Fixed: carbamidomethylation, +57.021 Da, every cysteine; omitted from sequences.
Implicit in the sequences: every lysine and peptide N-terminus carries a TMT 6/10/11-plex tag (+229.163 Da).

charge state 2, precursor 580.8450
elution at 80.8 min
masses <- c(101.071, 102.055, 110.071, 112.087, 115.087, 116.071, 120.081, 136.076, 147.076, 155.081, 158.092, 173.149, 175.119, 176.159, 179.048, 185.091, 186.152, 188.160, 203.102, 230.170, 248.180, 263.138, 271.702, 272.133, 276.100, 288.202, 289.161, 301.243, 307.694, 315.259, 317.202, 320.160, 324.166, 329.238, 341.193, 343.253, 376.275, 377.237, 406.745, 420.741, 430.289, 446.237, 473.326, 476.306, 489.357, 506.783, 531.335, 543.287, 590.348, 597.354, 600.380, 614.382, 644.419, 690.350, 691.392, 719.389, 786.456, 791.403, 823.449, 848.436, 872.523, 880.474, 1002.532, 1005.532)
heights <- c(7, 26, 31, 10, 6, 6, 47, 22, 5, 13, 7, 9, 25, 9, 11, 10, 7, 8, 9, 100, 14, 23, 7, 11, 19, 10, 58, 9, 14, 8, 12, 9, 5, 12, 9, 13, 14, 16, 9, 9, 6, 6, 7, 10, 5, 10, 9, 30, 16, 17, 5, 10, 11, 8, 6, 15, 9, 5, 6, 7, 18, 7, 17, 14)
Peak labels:
y1 +R 175.119
y2 +N 289.161
b1 +S 317.202
b2 +L 430.289
b3 +T 531.335
b4 +L 644.419
b6 +LD 872.523
y1-NH3 158.092
y2-NH3 272.133
immonium R-NH3 112.087
tag ion 230.170
Sequence: SLTLLDNR
Posterior probability: 0.99
Chemical formula: C47[13C]4H90N13[15N]O16 | Mass error: -0.8 ppm | Backbone bonds with an ion: 6 of 7 | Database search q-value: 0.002 | Termini: one end was not made by the enzyme | Order not fixed by the main ion series: L5-D6

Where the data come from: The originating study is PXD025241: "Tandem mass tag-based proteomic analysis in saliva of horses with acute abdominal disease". The sample was taken from Equus caballus. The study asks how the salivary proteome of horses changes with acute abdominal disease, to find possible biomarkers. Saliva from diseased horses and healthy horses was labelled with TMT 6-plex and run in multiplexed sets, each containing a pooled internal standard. Conditions of this sample: material: saliva; mixed conditions: acute abdominal disease and healthy horses with pooled internal standard. Proteins were cut into peptides with trypsin. Analysis was carried out on Q Exactive Plus.